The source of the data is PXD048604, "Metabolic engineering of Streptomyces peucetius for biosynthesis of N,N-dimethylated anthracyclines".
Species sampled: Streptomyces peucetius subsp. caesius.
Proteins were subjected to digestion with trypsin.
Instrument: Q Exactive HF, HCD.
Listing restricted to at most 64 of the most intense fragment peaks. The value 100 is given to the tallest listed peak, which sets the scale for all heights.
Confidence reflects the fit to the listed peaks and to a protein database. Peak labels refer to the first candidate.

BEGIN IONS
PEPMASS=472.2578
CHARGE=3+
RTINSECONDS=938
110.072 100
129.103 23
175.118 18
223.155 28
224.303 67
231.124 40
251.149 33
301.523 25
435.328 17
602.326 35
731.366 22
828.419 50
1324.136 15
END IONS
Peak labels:
110.072	imm(H)
828.419	y7
602.326	y5
251.149	b2
223.155	a2
731.366	y6
175.118	y1
Possible sequences:
- HLAKHPEAVQER: probable
Mods: none
Chemical formula: C61H99N21O18
Theoretical neutral mass: 1413.7477 Da
Mass error: +2.7 ppm
Explained intensity: 61%
Cleavages seen: 5 of 11
Neutral mass: 1413.752 Da
Order not fixed by the main ion series: H1-L2, A3-H5, A8-E11